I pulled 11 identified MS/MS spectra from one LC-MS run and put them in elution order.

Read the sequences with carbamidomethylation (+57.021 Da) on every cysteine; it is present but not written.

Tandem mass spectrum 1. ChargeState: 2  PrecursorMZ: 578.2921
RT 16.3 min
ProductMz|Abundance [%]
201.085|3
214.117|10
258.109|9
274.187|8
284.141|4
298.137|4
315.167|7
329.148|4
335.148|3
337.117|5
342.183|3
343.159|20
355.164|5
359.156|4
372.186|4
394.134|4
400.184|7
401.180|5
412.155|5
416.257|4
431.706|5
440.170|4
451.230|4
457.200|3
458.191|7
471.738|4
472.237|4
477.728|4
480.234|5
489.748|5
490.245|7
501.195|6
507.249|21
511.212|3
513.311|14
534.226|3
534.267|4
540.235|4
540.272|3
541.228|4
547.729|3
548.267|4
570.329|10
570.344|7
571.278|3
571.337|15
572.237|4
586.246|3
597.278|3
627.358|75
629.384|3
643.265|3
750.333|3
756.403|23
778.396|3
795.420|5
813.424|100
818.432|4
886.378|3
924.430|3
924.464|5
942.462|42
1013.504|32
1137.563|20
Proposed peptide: AAAEGEGGPAAVR (99%)
Matched intensity: 69%
Ion assignments: 201.085 AE internal; 214.117 b3; 258.109 AEG internal; 274.187 y2; 315.167 a4; 343.159 b4; 372.186 a5; 400.184 b5; 416.257 y4; 471.738 y10^2; 472.237 y10^2 13C; 507.249 y11^2; 511.212 b6-18; 513.311 y5; 534.267 y12-17^2; 570.329 y6; 586.246 b7; 627.358 y7; 643.265 b8; 756.403 y8; 795.420 y9-18; 813.424 y9; 924.464 y10-18; 942.462 y10; 1013.504 y11

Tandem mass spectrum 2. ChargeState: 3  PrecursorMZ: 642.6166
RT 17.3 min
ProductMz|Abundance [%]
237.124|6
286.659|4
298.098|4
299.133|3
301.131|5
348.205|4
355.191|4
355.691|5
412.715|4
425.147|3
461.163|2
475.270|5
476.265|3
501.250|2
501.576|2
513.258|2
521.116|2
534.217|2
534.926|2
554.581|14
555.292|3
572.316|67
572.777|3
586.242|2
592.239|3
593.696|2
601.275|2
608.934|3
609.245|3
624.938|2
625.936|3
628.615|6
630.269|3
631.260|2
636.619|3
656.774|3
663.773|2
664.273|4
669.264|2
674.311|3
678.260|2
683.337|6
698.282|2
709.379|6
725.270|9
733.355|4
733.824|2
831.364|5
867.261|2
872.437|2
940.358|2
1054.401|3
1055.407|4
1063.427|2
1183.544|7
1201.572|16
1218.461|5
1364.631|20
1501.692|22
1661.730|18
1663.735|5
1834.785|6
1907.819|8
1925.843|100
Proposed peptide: TYCHYGTGNYHPQTAR (99%)
Matched intensity: 75%
Ion assignments: 237.124 a2; 286.659 y5^2; 298.098 CH internal; 301.131 HY internal; 355.191 y6^2; 425.147 b3; 461.163 YCH internal; 475.270 y4; 513.258 y9-18^2; 554.581 y14^3; 555.292 y5-17; 572.316 y5; 572.777 y10^2; 608.934 y15^3; 609.245 b10^2; 636.619 prec-18^3; 669.264 b11-17^2; 674.311 y12-17^2; 709.379 y6; 725.270 b5; 831.364 y14^2; 872.437 y7; 940.358 b8; 1054.401 b9; 1183.544 y11-18; 1201.572 y11; 1364.631 y12; 1501.692 y13; 1661.730 y14; 1925.843 prec

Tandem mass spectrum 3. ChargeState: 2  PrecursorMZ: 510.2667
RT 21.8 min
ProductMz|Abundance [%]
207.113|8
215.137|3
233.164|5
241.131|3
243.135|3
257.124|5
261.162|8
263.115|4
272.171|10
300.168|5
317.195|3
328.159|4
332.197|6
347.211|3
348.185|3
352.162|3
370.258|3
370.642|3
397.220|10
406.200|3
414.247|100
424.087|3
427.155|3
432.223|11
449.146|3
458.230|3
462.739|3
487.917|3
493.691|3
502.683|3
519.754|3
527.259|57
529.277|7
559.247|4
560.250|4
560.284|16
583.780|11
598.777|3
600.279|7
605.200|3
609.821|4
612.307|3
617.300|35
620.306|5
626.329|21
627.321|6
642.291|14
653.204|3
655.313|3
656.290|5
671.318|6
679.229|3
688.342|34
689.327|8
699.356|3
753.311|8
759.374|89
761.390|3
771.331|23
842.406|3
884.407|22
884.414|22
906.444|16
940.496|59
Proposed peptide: LFAAGQAGER (99%)
Matched intensity: 33%
Ion assignments: 233.164 a2; 257.124 AGQ internal; 261.162 b2; 332.197 b3; 432.223 y4; 560.284 y5; 600.279 y6-17; 617.300 y6; 671.318 y7-17; 688.342 y7; 699.356 b8-17; 759.374 y8; 906.444 y9
Probable co-eluting peptide: AYLEDGTRPDPAAR (3+, m/z 511.26): 317.195 y3; 414.247 y4; 529.277 y5; 626.329 y6; 940.496 y9

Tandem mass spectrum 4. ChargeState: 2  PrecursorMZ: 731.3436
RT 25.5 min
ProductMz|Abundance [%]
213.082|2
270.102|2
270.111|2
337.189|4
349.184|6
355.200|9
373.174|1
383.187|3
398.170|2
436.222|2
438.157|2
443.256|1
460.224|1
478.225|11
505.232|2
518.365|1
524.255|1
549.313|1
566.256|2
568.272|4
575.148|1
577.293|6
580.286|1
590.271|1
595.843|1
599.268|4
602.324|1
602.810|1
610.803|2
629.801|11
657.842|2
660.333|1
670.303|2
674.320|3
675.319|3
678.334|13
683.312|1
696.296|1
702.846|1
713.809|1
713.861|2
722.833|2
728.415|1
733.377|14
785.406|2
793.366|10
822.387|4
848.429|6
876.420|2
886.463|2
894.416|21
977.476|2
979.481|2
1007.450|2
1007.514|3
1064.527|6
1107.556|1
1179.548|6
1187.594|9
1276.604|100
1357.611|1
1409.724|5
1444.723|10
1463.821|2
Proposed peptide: NAPDGLTDTVESSR (99%)
Matched intensity: 66%
Ion assignments: 270.111 PDG internal; 349.184 y3; 398.170 b4; 438.157 b5-17; 460.224 y4-18; 478.225 y4; 524.255 y10-17^2; 568.272 b6; 577.293 y5; 590.271 y11^2; 599.268 PDGLTD internal; 629.801 y12-18^2; 660.333 y6-18; 674.320 y13^2; 678.334 y6; 722.833 prec-17^2; 793.366 y7; 876.420 y8-18; 894.416 y8; 1007.514 y9; 1064.527 y10; 1179.548 y11; 1276.604 y12

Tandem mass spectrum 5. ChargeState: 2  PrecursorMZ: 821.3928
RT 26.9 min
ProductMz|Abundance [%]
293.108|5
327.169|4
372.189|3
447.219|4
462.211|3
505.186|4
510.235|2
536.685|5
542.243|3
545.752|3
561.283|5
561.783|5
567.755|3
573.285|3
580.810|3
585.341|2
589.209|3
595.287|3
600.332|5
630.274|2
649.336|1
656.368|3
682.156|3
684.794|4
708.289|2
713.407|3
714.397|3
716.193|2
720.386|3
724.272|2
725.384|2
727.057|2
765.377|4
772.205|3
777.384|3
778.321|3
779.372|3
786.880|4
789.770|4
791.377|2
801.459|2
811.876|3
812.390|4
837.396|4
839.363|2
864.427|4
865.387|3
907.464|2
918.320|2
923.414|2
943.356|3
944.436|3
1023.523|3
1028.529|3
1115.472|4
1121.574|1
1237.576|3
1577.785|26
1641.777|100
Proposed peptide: YEIDKESGALM[+15.9949]VDR (90%)
Matched intensity: 48%
Ion assignments: 293.108 b2; 372.189 y3-17; 561.283 y10^2; 561.783 y10^2 13C; 649.336 y5; 656.368 y6-64; 777.384 y7; 812.390 prec-18^2; 837.396 a7; 864.427 y8; 865.387 b7; 1121.574 y10; 1641.777 prec

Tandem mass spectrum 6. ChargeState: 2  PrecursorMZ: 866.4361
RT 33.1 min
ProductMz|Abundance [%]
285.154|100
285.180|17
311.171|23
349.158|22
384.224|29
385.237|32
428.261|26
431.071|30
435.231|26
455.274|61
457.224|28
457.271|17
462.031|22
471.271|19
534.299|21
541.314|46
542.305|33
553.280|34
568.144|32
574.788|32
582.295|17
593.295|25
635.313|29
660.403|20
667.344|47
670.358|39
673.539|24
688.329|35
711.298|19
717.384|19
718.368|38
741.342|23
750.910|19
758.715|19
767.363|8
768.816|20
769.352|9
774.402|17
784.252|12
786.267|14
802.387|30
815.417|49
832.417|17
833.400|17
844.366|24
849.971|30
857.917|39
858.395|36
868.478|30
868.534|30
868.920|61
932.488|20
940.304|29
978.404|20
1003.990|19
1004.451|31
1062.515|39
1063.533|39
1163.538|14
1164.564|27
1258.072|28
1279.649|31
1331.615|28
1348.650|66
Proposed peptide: NGIVANTMVDPSVSAEK (90%)
Matched intensity: 21%
Ion assignments: 285.154 b3; 384.224 b4; 582.295 y11^2; 670.358 b7; 717.384 y7; 832.417 y8; 857.917 prec-17^2; 1062.515 y10; 1331.615 y13-17; 1348.650 y13

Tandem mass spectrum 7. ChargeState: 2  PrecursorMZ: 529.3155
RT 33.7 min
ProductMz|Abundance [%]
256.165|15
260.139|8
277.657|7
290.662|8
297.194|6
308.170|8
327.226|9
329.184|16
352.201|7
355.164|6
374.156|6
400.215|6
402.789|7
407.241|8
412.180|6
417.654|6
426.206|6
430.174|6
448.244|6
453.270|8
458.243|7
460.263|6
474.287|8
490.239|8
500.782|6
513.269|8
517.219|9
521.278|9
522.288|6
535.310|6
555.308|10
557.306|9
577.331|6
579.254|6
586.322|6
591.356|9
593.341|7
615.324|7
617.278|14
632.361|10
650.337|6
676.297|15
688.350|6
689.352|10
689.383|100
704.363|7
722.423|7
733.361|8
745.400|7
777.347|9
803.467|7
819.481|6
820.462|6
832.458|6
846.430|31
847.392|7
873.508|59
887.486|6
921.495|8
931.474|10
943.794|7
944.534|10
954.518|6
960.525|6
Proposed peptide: LAAIGGTLDVK (99%)
Matched intensity: 35%
Ion assignments: 256.165 b3; 308.170 y6-17^2; 329.184 IGGT internal; 474.287 y4; 615.324 y6-17; 632.361 y6; 689.383 y7; 873.508 y9; 944.534 y10

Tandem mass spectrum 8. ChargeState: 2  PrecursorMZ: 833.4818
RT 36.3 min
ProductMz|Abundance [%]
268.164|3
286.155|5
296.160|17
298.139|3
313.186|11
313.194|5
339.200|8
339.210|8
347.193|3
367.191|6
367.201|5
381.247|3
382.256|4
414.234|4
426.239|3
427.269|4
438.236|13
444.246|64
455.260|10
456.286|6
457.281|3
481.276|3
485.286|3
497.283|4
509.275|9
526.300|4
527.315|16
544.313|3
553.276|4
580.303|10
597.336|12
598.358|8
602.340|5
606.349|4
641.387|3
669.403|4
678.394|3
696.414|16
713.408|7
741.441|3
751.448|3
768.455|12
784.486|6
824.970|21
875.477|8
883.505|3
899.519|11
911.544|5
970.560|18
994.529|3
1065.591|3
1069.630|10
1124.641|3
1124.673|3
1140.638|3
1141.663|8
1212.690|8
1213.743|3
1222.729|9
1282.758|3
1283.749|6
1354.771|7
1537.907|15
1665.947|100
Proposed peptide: QLAAAAAVADKLVPAEK (99%)
Matched intensity: 68%
Ion assignments: 268.164 VPA internal; 296.160 b3-17; 298.139 PAE internal; 313.186 b3; 347.193 y3; 367.201 b4-17; 381.247 LVPA internal; 414.234 VADK internal; 426.239 y4-18; 427.269 a5; 438.236 b5-17; 444.246 y4; 455.260 b5; 509.275 b6-17; 526.300 b6; 580.303 b7-17; 597.336 b7; 606.349 y12^2; 678.394 b8-18; 696.414 b8; 784.486 y7; 824.970 prec-17^2; 899.519 y8; 970.560 y9; 1069.630 y10; 1222.729 b13; 1282.758 y13; 1537.907 y16; 1665.947 prec

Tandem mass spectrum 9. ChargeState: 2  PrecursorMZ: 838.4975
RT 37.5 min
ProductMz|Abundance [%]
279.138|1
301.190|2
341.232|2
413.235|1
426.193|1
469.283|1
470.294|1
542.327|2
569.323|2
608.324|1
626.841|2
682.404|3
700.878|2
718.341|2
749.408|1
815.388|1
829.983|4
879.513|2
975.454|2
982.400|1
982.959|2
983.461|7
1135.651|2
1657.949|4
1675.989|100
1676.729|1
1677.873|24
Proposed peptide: VVNRPLGVLADLQGPK (90%)
Matched intensity: 64%
Ion assignments: 301.190 y3; 469.283 b4; 542.327 y5; 682.404 y13^2; 829.983 prec-17^2; 1675.989 prec

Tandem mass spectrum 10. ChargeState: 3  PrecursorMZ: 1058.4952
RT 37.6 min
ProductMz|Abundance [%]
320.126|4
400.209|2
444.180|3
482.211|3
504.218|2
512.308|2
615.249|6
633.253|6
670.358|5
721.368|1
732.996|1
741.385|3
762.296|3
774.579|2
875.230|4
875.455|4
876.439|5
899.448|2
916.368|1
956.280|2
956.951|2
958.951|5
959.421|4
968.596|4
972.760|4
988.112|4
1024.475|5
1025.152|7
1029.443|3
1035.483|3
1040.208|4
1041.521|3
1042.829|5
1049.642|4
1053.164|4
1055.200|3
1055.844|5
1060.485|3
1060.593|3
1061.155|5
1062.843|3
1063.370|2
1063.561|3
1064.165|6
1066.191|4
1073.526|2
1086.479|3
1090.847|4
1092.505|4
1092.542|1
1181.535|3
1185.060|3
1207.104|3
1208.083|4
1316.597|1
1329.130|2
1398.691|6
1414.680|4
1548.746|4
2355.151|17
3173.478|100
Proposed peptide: MSEGLDEGPILM[+15.9949]SQQVAIADDDTAASLHDK (90%)
Matched intensity: 16%
Ion assignments: 320.126 a3; 615.249 b6-18; 633.253 b6; 670.358 y6; 741.385 y7; 762.296 b7; 899.448 y17^2; 916.368 b9; 1029.443 b10; 2355.151 y22

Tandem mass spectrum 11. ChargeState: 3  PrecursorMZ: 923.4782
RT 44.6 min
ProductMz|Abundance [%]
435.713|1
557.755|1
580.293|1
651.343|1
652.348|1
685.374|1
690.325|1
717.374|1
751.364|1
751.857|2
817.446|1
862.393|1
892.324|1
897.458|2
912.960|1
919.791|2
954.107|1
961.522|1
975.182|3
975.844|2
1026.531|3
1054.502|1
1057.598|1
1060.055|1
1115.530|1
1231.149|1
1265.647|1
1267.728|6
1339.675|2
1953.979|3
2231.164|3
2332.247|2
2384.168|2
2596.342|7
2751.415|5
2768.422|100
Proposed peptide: TAHEVLAELGHNNDPLLQVAQELEK (90%)
Matched intensity: 73%
Ion assignments: 651.343 b6; 717.374 y6; 751.364 b14^2; 912.960 b17^2; 1026.531 b19^2; 1057.598 y9; 1267.728 y11; 2231.164 y20; 2596.342 y23; 2768.422 prec

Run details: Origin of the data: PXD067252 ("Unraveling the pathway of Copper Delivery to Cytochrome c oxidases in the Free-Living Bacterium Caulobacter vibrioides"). The sample is from Caulobacter vibrioides NA1000. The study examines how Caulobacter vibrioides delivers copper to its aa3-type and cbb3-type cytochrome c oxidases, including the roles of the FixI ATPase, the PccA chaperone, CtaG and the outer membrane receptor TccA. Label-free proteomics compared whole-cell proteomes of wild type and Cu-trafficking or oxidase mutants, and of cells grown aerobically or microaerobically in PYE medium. Experimental condition: strain: NA1000; material: whole cells. Digestion enzyme: trypsin. Run on timsTOF Pro.